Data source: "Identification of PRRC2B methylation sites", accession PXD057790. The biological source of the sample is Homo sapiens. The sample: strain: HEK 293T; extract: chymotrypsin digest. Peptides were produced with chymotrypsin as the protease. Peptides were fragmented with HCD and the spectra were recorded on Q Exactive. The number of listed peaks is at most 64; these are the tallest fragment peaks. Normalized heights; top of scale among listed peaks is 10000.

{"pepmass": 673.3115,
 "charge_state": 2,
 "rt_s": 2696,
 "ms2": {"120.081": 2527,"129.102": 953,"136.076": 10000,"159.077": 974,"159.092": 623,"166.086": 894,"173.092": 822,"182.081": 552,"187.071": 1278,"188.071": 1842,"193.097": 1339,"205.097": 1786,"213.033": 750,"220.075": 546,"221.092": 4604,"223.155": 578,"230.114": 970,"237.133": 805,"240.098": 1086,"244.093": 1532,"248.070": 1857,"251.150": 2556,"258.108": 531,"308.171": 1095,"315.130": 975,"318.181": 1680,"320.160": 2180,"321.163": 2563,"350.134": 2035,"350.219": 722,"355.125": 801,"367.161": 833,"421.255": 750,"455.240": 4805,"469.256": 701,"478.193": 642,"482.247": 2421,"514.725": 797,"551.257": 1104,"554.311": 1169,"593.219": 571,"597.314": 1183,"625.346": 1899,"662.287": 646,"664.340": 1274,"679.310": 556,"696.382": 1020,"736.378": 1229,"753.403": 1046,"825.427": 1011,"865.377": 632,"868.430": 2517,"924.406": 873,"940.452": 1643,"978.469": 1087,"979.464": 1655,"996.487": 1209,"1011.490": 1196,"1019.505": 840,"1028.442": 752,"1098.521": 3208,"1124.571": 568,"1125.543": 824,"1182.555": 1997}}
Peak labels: 205.10: y1 +W; 318.18: y2 +L; 455.24: y3 +H; 554.31: y4 +V; 625.35: y5 +A; 753.40: y6 +Q; 868.43: y7 +D; 996.49: y8 +Q; 1182.56: y10 +GE; 221.09: b2 +YG; 350.13: b3 +E; 478.19: b4 +Q; 593.22: b5 +D; 1028.44: b9; 514.73: b9^2; 736.38: y6-NH3; 979.46: y8-NH3; 193.10: a2; 159.08: internal GE-CO; 187.07: internal GE; 223.16: internal HL-CO; 230.11: internal EQ-CO; 237.13: internal VH; 240.10: internal EQ-H2O; 244.09: internal QD; 251.15: internal HL; 258.11: internal EQ; 308.17: internal AVH; 315.13: internal GEQ; 350.22: internal VHL; 421.26: internal AVHL; 136.08: Y immonium; 159.09: W immonium
Candidate: YGEQDQAVHLW [0.99]
PTMs: none | Theoretical neutral mass: 1344.6099 Da | Error: -1.1 ppm | Backbone bonds with an ion: 10 of 10 | Neutral mass: 1344.608 Da